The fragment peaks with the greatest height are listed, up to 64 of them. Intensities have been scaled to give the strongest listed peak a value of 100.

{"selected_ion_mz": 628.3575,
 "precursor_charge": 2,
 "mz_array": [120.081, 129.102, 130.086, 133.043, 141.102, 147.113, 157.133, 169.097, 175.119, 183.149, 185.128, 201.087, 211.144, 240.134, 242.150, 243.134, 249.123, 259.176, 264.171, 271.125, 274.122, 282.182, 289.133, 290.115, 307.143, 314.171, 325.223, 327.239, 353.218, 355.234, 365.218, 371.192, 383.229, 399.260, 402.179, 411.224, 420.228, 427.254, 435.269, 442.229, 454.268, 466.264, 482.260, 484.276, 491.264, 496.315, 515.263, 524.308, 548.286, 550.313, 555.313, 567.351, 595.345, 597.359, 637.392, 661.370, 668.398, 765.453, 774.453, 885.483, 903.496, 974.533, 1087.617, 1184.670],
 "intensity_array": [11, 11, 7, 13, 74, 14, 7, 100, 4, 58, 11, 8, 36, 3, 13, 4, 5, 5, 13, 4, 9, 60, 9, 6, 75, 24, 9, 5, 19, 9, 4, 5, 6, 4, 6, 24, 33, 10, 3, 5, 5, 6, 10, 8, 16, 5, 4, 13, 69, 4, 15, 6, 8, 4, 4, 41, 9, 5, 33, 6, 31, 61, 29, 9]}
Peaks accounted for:
mz,ion
169.097,b2
307.143,y2
141.102,a2
548.286,y5
974.533,y9
282.182,b3
183.149,internal-PL-CO
661.370,y6
211.144,internal-PL
420.228,y3
774.453,y7
903.496,y8
1087.617,y10
314.171,internal-LAE
411.224,internal-PLAE
353.218,b4
491.264,y4
147.113,y1
133.043,imm. C(cam)
264.171,b3-H2O
242.150,internal-IGA
524.308,internal-PLAEL
129.102,y1-H2O
185.128,internal-LA
482.260,b5
427.254,internal-LAEL
289.133,y2-H2O
325.223,a4
274.122,internal-LC[Carbamidomethyl]
355.234,internal-LIGA
1184.670,y11
201.087,internal-AE
595.345,b6
130.086,y1-NH3
157.133,internal-LA-CO
402.179,internal-GALC[Carbamidomethyl]
885.483,y8-H2O
567.351,a6
290.115,y2-NH3
454.268,a5
765.453,b8
243.134,internal-EL
637.392,internal-PLAELI
Assignment: APLAELIGALC[Carbamidomethyl]K
Match probability: 99%
Alternative assignments: -
Mods: carbamidomethylation on C11; Formula: C56H98N14O16S; Mass error: -0.1 ppm; Intensity explained: 89%; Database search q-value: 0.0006; Taxon: Spodoptera frugiperda; Order taken from the database: none

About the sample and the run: The study covers Spodoptera frugiperda and Trichoplusia ni. Recorded for this sample: strain: Sf21; material: cells; extract: tryptic peptides, high pH reversed-phase prefractionated; method: MaxQuant Andromeda peak list, HCD FTMS. Cleavage enzyme: trypsin. Fragment m/z values are singly charged equivalents where a charge could be assigned, and as recorded otherwise.